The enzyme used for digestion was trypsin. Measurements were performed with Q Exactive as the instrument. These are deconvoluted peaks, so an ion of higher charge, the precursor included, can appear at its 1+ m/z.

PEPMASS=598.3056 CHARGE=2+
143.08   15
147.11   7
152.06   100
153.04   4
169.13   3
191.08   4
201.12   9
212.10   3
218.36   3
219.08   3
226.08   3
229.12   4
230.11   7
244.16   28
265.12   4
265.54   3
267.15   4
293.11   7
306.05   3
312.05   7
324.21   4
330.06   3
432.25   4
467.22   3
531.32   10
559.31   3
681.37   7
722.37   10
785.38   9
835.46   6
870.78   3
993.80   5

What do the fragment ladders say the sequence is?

With a charge of 2+, the precursor at m/z 598.3056 amounts to 1194.597 Da as a neutral molecule.

y fragments, read from the C-terminus, starting with one water and one proton (19.018):
y1 147.11: +128.09 = K
y2 244.16: +97.05 = P
y 559.31: +315.15 = a stretch that the mass alone does not identify
y 722.37: +163.06 = Y
y 835.46: +113.09 = L/I
Intact peptide (MH+) less the final y ion: 360.14 = a stretch that the mass alone does not identify

b fragments, read from the N-terminus, starting with one proton (1.007):
b2 143.08: +142.07 = possibly A + A
b3 230.11: +87.03 = S

Joining the ladders at b 230.11 and y 835.46: 131.04 = M

Together the steps give <142.07>SMLY<315.15>PK, with each open stretch written as its mass. L stands for leucine or isoleucine, which have the same mass.

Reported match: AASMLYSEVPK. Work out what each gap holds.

142.07 Da is AA, whose residues add up to 142.074.
315.15 Da is SEV, whose residues add up to 315.143.
The peptide's calculated mass is 1194.595 Da.

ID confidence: secure
Peaks accounted for:
b(2) 143.08
y(1) 147.11
b(3)-H2O 212.10
b(3) 230.11
y(2) 244.16
y(5) 559.31
y(6) 722.37
y(7) 835.46